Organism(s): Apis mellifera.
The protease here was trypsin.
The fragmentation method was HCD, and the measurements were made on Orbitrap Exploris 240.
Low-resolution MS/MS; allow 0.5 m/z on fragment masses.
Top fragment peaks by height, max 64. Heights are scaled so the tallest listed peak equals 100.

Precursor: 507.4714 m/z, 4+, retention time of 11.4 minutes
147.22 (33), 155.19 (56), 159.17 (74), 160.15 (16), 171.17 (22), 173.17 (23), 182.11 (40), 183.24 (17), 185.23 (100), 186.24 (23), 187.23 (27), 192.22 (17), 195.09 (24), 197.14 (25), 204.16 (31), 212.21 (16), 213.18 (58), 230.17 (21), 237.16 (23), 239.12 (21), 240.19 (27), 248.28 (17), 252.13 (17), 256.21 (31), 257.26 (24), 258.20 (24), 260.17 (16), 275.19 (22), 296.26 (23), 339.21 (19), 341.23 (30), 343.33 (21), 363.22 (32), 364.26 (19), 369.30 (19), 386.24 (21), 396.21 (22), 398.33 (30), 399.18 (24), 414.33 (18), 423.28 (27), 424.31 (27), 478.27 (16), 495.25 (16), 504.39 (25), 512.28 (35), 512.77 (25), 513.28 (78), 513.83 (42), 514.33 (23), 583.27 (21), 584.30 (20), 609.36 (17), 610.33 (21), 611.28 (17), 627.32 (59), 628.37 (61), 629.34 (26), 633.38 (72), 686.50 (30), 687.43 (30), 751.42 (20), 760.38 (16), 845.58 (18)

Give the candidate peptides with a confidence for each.
PGTWSEHNDYNVDNGHGK, secure

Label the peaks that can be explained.
159.17 (immonium W), 627.32 (y6), 155.19 (b2), 512.28 (y5), 147.22 (y1), 256.21 (b3), 204.16 (y2), 341.23 (y3), 398.33 (y4 or b7++), 512.77 (b9++), 171.17 (y3++), 610.33 (y6-NH3), 609.36 (y6-H2O), 495.25 (y5-NH3)

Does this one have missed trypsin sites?
It has none.

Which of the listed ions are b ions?
b2, b3 and b9.

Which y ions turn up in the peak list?
y1, y2, y3, y5 and y6.